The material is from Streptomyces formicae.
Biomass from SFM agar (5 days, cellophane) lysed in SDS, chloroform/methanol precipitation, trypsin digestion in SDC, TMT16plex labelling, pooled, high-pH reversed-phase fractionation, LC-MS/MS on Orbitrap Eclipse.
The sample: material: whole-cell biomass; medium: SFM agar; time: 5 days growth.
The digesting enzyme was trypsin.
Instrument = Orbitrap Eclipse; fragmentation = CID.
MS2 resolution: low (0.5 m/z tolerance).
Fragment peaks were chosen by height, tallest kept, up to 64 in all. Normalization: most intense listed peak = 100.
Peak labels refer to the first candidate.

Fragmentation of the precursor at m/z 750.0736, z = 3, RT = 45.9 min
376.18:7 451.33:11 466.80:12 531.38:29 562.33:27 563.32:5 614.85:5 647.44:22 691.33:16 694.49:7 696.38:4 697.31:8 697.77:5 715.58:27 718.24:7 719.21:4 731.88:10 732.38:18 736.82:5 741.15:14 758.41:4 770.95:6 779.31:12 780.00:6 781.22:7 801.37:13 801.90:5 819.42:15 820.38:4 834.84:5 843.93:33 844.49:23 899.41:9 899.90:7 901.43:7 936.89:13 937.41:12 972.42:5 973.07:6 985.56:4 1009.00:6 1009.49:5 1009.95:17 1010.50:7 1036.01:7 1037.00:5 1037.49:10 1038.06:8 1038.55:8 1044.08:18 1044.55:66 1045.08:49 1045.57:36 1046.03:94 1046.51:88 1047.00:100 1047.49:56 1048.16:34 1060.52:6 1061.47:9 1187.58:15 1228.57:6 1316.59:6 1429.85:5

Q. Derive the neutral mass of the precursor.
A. In daltons, 2247.199, from (m/z − 1.00728) × 3.

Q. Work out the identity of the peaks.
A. 451.33 [y1 +K[TMTpro]], 647.44 [y3 +PV], 466.80 [y5^2 +RE], 531.38 [y6^2 +E], 1429.85 [y10], 715.58 [y10^2], 779.31 [y11^2 +Q], 843.93 [y12^2 +E], 901.43 [y13^2 +D], 936.89 [y14^2 +A], 376.18 [b1 +[TMTpro]-A], 562.33 [b3 +AD], 691.33 [b4 +E], 819.42 [b5 +Q], 1187.58 [b9], 1316.59 [b10 +E], 736.82 [b11^2 +R], 758.41 [y4-18], 1044.55 [y6-17], 801.37 [b12^2 or b5-18], 899.41 [b14^2 or b6-17], 563.32 [b3+i], 820.38 [b5+i]

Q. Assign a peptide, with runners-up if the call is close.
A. [TMTpro]-AADEQPAAEEREPVK[TMTpro] [firm, 99%]

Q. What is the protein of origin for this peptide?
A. Ribonuclease E (KY5_2715c, A0A291Q8D8), residues 344 to 358.

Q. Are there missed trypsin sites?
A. missed=1; after R11.